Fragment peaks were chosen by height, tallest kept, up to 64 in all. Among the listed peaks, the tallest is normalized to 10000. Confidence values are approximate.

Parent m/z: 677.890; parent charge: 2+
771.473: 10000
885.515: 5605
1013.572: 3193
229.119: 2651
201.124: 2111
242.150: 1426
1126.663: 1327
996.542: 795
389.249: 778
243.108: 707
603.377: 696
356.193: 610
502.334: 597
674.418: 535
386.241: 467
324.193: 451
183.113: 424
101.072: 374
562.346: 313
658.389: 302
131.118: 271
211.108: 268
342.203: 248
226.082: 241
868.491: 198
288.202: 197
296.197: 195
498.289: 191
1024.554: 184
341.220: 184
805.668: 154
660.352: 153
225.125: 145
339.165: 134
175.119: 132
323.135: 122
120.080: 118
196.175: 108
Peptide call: EVIQNPATITRI
Est. probability: 0.99
Calculated monoisotopic mass: 1353.7616 Da
Explained intensity: 92%
Cleavages seen: 9 of 11
Source protein: E3 ubiquitin-protein ligase ARIH1 (ARIH1, Q9Y4X5)
Location: 122-133
Fragment annotation:
mz,ion
288.202,y2
389.249,y3
502.334,y4
603.377,y5
674.418,y6
771.473,y7
386.241,y7(2+)
885.515,y8
1013.572,y9
1126.663,y10
229.119,b2
342.203,b3
868.491,y8-NH3
996.542,y9-NH3
498.289,y9-H2O(2+)
211.108,b2-H2O
324.193,b3-H2O
201.124,a2
242.150,internal-IQ
243.108,internal-QN
341.220,internal-VIQ
356.193,internal-IQN
101.072,imm Q

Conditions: Sample from Homo sapiens. Conditions of this sample: extract: MHC class I immunoprecipitated peptides. Digestion protocol: none (no protease). Data acquired on orbitrap.